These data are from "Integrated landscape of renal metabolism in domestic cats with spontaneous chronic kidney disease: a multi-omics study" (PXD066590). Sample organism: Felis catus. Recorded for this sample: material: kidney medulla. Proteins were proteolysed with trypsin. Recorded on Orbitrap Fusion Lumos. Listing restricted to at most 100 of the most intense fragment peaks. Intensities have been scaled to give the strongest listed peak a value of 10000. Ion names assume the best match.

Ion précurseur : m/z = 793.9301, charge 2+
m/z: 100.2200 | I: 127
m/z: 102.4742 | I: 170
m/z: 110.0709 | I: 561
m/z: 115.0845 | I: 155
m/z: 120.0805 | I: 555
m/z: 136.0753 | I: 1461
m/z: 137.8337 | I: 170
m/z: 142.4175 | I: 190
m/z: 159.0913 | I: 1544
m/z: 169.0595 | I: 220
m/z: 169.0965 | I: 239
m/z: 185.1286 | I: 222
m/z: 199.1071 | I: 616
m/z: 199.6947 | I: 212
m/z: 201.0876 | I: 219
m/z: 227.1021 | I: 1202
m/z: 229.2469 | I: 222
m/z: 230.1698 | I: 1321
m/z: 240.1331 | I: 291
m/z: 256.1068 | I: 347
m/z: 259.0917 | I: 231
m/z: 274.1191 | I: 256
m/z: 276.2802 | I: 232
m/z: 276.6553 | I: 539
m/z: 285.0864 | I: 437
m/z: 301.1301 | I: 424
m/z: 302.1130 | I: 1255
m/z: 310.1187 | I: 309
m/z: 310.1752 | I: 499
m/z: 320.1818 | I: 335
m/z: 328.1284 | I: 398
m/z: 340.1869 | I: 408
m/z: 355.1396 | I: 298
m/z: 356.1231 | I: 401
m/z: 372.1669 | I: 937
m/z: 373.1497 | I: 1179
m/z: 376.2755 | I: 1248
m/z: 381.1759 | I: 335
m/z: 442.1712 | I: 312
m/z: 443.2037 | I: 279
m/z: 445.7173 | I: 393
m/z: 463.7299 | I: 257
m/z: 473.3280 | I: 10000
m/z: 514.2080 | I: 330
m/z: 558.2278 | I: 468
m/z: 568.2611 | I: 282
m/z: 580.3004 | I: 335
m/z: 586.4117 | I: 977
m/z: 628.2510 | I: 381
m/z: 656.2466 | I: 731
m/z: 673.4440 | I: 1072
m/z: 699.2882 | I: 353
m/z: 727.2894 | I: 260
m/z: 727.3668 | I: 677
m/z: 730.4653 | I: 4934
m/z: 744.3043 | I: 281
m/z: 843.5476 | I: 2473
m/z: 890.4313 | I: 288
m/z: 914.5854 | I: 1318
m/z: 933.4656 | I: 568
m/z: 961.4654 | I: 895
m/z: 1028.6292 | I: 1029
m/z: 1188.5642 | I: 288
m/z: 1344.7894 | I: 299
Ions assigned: 473.3280 is y2, 730.4653 is y5, 843.5476 is y6, 159.0913 is W immonium, 230.1698 is whole tag, 914.5854 is y7, 302.1130 is b2, 376.2755 is y1, 373.1497 is b3, 673.4440 is y4, 1028.6292 is y8, 586.4117 is y3, 372.1669 is int(AWN), 656.2466 is b5-17, 301.1301 is int(WN), 355.1396 is b3-18, 744.3043 is b6, 443.2037 is int(AWNA), 727.2894 is b6-17, 274.1191 is a2, 185.1286 is int(AL)
Peptide candidates:
- WDAWNALGSLPK[TMT6plex], probability 99%
PTMs: a TMT 6/10/11-plex tag on K12
Calculated monoisotopic mass: 1585.8456 Da
Precursor error: +0.1 ppm
Share of listed intensity explained: 65%
Bond coverage: 10 of 11
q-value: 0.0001
Protein: Enoyl-CoA delta isomerase 2 (ECI2, A0ABI8A2R4)
Species: Felis catus
Observed mass: 1585.846 Da
Order not fixed by the main ion series: W1-D2